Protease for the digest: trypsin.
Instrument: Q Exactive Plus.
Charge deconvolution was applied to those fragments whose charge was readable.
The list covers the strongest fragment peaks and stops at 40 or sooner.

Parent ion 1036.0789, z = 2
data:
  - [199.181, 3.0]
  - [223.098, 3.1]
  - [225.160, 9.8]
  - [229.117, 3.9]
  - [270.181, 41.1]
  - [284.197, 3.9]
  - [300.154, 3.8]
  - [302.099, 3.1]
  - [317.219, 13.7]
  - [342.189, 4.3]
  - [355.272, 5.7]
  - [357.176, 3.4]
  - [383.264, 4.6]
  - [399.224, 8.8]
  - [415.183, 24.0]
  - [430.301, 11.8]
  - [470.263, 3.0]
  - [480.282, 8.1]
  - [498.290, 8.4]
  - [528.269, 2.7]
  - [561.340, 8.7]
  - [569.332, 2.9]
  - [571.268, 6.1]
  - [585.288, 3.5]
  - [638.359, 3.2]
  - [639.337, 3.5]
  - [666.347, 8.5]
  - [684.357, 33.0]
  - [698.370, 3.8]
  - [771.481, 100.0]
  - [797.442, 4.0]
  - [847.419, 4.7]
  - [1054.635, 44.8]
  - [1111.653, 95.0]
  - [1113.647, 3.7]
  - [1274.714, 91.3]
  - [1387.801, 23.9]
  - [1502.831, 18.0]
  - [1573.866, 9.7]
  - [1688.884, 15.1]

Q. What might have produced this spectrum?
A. VGLLDADIYGPSVPLMLGLK
Confidence: firm, 99%

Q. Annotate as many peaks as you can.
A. 771.481 [y7], 1111.653 [y11], 1274.714 [y12], 1054.635 [y10], 270.181 [b3], 684.357 [b7], 415.183 [internal LDAD], 1387.801 [y13], 1502.831 [y14], 1688.884 [y16], 317.219 [y3], 430.301 [y4], 1573.866 [y15], 399.224 [internal GLLD], 561.340 [y5], 666.347 [b7-H2O], 498.290 [b5], 480.282 [b5-H2O], 355.272 [a4], 383.264 [b4], 797.442 [b8], 229.117 [internal LD], 284.197 [internal GLL], 300.154 [internal LDA], 302.099 [internal DAD], 569.332 [b6]

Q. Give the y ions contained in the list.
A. y3, y4, y5, y7, y10, y11, y12, y13, y14, y15 and y16.

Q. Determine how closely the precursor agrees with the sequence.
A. m/z calculated: 1036.0790. Resulting error: -0.1 ppm.